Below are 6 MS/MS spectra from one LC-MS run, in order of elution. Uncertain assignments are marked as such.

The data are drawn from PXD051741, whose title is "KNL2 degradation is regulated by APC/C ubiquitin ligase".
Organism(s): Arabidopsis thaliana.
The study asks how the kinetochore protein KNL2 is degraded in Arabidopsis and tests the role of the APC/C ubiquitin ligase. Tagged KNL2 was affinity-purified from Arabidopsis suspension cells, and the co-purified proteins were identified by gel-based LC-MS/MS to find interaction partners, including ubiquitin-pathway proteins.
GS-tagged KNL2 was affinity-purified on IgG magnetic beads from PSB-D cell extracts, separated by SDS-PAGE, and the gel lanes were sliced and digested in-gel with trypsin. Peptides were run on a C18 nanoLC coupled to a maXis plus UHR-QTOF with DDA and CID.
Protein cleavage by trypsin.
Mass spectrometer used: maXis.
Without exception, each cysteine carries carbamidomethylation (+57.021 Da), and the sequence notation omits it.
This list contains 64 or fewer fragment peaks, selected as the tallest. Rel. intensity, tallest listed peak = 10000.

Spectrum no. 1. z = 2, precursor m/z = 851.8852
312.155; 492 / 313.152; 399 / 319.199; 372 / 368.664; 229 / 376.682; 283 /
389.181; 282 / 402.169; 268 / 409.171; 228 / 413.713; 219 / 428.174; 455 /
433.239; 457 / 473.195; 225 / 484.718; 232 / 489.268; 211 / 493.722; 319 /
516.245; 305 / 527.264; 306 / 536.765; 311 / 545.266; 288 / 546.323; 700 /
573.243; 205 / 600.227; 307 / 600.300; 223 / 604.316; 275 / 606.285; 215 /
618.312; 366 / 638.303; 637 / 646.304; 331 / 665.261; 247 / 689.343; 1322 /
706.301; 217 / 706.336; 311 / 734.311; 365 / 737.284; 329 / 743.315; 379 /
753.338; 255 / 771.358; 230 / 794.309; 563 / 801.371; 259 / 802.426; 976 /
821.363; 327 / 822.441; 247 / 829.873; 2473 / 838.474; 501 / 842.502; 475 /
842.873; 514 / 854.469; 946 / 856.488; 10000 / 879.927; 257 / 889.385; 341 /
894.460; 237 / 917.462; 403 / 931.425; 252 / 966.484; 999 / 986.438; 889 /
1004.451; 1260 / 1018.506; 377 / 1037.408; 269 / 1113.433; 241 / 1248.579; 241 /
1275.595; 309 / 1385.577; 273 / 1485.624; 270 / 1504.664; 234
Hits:
1. [+26.0157]-TANDGDHGSEFLNTAK | high, 85%
Matched intensity: 20%
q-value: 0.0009
Interpreted peaks: 313.152: b3 | 319.199: y3 | 428.174: b4 | 433.239: y4 | 546.323: y5 | 600.227: b6 | 638.303: y12^2 | 734.311: b14-H2O^2 | 737.284: b7 | 743.315: b14^2 | 794.309: b8 | 822.441: y7 | 842.873: prec-H2O^2 | 966.484: y9 | 1275.595: y12 | 1485.624: b14 | 1504.664: y14

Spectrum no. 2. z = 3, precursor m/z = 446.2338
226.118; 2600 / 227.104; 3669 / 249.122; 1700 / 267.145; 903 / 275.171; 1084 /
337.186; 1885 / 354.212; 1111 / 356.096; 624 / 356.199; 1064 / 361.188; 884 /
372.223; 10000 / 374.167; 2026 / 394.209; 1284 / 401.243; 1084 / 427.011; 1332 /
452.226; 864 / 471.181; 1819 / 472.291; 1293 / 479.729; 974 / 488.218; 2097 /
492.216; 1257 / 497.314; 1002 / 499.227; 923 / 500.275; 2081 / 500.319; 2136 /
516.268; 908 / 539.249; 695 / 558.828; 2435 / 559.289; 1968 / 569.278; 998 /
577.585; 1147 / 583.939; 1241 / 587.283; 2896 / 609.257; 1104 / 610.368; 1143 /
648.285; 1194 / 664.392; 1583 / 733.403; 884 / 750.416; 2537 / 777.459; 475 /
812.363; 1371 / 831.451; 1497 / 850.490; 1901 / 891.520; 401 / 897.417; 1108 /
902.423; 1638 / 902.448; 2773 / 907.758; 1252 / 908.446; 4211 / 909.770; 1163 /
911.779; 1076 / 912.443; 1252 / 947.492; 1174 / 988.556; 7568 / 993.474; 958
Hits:
1. PEFNVSYKPQK | very high, 99%
Matched intensity: 35%
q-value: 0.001
Taxon: Arabidopsis thaliana
Interpreted peaks: 227.104: b2 | 275.171: y2 | 354.212: y3-H2O | 361.188: int FNV | 372.223: y3 | 374.167: b3 | 471.181: b4-NH3 | 488.218: b4 | 500.319: y4 | 559.289: a5 | 569.278: b5-H2O | 587.283: b5 | 750.416: y6

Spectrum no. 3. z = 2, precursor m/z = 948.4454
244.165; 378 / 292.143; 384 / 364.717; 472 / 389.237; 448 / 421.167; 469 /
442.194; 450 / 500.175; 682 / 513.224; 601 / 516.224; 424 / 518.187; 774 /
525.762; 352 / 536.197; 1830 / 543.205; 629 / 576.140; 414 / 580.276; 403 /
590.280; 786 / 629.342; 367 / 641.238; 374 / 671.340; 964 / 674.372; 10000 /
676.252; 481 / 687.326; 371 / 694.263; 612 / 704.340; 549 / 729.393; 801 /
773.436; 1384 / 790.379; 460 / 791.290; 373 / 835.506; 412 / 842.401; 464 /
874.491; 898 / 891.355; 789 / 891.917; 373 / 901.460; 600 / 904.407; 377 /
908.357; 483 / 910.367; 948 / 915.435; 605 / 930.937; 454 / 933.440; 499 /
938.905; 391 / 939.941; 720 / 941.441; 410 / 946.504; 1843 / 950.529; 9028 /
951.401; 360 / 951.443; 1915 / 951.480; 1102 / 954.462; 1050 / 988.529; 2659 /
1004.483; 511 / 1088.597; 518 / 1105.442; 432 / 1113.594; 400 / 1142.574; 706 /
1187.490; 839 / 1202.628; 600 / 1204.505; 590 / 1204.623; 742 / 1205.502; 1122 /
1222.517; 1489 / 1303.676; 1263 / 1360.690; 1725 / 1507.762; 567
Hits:
1. EGDSFGTDVNTVPSTIEK | very high, 99%
Matched intensity: 45%
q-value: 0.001
Interpreted peaks: 389.237: y3 | 421.167: int FGTD | 518.187: b5-H2O | 536.197: b5 | 674.372: y6 | 676.252: b7-H2O | 694.263: b7 | 773.436: y7 | 791.290: b8-H2O | 874.491: y8 | 908.357: b9 | 939.941: prec-NH3^2 | 988.529: y9 | 1105.442: b11-H2O | 1202.628: y11 | 1204.505: b12-H2O | 1205.502: b12-NH3 | 1222.517: b12 | 1303.676: y12 | 1360.690: y13 | 1507.762: y14

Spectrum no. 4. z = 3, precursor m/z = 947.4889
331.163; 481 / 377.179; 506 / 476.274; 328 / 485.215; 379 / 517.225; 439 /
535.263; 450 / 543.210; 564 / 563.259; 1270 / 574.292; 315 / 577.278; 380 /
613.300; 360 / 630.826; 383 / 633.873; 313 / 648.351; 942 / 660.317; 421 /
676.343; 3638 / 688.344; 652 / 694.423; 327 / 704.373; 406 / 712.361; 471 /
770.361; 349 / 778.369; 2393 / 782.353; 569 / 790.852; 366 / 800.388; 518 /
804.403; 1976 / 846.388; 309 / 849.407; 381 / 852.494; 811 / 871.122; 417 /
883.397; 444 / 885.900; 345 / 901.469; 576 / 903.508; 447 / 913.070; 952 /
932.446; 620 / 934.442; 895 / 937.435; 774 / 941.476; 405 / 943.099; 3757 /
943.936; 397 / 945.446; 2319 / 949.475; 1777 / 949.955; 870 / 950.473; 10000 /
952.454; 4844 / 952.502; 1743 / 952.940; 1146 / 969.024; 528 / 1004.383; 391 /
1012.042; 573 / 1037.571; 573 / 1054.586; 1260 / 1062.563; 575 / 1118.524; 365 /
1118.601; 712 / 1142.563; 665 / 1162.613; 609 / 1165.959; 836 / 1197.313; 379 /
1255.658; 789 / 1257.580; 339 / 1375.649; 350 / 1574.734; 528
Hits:
1. ASATGESLTSEQQNGLLVTTASPHSLLK | high, 90%
Matched intensity: 10%
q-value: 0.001
Interpreted peaks: 331.163: b4 | 517.225: b6 | 633.873: y12^2 | 694.423: y6 | 852.494: y8 | 871.122: y25^3 | 1012.042: y19^2 | 1054.586: y10 | 1062.563: y20^2 | 1255.658: y24^2 | 1574.734: b16

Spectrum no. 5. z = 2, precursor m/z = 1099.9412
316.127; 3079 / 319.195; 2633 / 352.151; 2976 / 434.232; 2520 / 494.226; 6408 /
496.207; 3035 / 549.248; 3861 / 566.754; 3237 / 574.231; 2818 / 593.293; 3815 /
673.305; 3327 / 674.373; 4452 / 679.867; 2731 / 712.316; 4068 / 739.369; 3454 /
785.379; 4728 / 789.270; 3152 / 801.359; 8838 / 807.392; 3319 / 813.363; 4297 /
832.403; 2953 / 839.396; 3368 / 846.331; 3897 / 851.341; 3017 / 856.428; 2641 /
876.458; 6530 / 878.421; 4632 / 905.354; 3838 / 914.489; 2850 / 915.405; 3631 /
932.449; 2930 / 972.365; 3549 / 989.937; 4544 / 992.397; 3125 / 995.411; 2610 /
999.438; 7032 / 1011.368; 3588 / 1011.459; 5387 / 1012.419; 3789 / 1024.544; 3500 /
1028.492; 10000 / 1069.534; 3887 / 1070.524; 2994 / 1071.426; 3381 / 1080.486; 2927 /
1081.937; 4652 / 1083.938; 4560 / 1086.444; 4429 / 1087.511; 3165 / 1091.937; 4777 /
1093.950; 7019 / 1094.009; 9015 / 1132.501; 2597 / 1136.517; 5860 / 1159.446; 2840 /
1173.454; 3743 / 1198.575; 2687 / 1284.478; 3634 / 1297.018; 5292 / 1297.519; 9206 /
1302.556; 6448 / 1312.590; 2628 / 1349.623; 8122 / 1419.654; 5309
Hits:
1. LDESEVQNLCNDGDNGSEGF | high, 90%
Matched intensity: 20%
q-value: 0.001
Taxon: Arabidopsis thaliana
Interpreted peaks: 352.151: y3 | 496.207: y5 | 574.231: b5 | 673.305: b6 | 801.359: b7 | 915.405: b8 | 1011.368: y10 | 1011.459: b9-NH3 | 1028.492: b9 | 1284.478: y12 | 1302.556: b11

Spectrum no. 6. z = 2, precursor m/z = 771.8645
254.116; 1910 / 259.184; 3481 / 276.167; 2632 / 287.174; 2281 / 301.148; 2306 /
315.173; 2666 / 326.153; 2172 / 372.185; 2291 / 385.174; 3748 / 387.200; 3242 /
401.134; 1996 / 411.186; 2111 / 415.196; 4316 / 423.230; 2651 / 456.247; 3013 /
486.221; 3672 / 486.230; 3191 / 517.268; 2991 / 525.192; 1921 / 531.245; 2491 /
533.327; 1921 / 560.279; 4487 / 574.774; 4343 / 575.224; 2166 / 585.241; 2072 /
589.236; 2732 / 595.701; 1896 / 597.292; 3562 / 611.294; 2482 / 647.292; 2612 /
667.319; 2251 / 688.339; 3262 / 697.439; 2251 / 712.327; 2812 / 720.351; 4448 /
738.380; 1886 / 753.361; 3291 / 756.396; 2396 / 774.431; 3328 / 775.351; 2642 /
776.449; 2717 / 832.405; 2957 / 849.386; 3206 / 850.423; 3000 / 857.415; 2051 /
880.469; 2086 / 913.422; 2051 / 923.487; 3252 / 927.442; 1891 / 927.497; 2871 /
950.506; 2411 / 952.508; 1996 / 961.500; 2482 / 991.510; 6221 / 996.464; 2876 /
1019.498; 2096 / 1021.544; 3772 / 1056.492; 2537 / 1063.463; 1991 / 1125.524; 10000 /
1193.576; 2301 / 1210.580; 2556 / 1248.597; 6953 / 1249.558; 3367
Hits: unknown